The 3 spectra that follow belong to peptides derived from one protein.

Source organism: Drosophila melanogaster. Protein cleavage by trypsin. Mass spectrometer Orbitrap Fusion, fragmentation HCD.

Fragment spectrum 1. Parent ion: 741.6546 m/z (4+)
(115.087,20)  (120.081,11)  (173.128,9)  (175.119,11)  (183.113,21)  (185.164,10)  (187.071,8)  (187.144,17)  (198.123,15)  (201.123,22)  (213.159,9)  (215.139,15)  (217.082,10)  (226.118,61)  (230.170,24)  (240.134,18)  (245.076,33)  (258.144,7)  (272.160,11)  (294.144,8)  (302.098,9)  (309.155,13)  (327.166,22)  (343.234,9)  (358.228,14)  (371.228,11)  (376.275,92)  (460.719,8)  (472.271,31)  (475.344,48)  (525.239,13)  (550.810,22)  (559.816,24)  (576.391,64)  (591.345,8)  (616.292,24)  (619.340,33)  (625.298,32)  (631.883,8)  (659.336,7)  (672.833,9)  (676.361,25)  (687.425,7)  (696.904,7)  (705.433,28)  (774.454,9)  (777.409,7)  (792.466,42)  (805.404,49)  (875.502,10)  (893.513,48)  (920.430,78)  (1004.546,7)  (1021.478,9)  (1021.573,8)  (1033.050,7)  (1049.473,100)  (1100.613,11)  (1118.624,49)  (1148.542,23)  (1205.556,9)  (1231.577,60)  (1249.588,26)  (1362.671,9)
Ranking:
- [+229.1629]-QNFGEDEVTIIVTGLPQTSETVK[+229.1629]	firm
Assigned peaks: 376.28 y1; 475.34 y2; 576.39 y3; 705.43 y4; 792.47 y5; 893.51 y6; 1021.57 y7; 1118.62 y8; 559.82 y8²⁺; 358.23 b1; 472.27 b2; 619.34 b3; 676.36 b4; 805.40 b5; 920.43 b6; 1049.47 b7; 1148.54 b8; 1249.59 b9; 1362.67 b10; 687.43 y4-H2O; 774.45 y5-H2O; 875.50 y6-H2O; 1004.55 y7-NH3; 1100.61 y8-H2O; 550.81 y8-H2O²⁺; 659.34 b4-NH3; 1231.58 b9-H2O; 591.35 a3; 777.41 a5; 1021.48 a7; 173.13 internal VT-CO; 183.11 internal VT-H2O; 185.16 internal IV-CO; 187.07 internal GE; 187.14 internal TI-CO; 198.12 internal PQ-CO; 201.12 internal VT; 213.16 internal IV; 215.14 internal TI; 217.08 internal SE; 226.12 internal PQ; 240.13 internal VTG-H2O; 245.08 internal ED; 258.14 internal VTG; 272.16 internal TGL; 302.10 internal GED; 309.16 internal PQT-H2O; 327.17 internal PQT; 371.23 internal IVTG; 120.08 Imm-F; 230.17 whole tag

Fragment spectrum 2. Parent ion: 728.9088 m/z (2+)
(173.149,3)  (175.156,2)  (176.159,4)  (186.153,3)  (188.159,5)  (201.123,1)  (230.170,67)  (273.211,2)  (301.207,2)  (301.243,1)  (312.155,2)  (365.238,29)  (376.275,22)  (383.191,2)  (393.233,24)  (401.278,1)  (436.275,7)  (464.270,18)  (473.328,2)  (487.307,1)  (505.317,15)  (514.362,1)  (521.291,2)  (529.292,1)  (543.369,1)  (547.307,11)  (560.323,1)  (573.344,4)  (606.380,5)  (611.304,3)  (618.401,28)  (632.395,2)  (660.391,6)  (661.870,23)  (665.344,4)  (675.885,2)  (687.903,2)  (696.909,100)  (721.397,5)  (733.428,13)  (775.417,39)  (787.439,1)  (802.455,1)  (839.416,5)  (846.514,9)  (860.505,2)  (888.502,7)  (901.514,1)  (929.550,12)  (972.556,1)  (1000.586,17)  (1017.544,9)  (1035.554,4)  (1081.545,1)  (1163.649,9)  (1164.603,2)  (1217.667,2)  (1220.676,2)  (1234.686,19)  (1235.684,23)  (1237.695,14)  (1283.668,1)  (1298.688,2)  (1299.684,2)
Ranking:
- [+229.1629]-YAM[+15.9949]LDIEK[+229.1629]	firm
Assigned peaks: 376.28 y1; 505.32 y2; 618.40 y3; 733.43 y4; 846.51 y5; 393.23 b1; 464.27 b2; 611.30 b3; 839.42 b5; 1081.55 b7; 487.31 y2-H2O; 929.55 y6-CH4SO; 1000.59 y7-CH4SO; 547.31 b3-CH4SO; 660.39 b4-CH4SO; 775.42 b5-CH4SO; 888.50 b6-CH4SO; 1017.54 b7-CH4SO; 365.24 a1; 436.28 a2; 696.91 p-CH4SO²⁺; 230.17 whole tag

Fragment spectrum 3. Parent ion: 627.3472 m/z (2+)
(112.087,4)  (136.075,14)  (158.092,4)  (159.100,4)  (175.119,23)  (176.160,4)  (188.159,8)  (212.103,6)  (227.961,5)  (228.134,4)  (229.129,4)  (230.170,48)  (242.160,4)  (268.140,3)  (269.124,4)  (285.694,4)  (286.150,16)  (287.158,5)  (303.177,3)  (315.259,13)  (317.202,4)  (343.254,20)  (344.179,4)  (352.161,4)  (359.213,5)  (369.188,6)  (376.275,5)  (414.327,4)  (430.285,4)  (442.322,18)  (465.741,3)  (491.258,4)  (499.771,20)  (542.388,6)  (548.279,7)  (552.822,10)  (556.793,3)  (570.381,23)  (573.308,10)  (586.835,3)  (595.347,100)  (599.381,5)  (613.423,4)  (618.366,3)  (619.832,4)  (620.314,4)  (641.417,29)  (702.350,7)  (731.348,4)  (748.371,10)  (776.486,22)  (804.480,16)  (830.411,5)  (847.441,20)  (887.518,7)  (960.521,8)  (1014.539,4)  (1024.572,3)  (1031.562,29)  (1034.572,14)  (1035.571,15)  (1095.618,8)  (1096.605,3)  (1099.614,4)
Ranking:
- [+229.1629]-LVQAYM[+15.9949]QR	firm
Assigned peaks: 175.12 y1; 303.18 y2; 343.25 b1; 442.32 b2; 570.38 b3; 641.42 b4; 804.48 b5; 158.09 y1-NH3; 286.15 y2-NH3; 620.31 y5-CH4SO; 748.37 y6-CH4SO; 847.44 y7-CH4SO; 887.52 b6-CH4SO; 315.26 a1; 414.33 a2; 542.39 a3; 613.42 a4; 776.49 a5; 595.35 p-CH4SO²⁺; 112.09 Imm-R-NH3; 136.08 Imm-Y; 230.17 whole tag

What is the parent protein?
Vitellogenin-1 (Yp1, P02843).

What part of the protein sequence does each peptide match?
QNFGEDEVTIIVTGLPQTSETVK (119-141), LVQAYMQR (147-154), YAMLDIEK (219-226).

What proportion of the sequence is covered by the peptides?
39 of 439 amino acid residues (9%).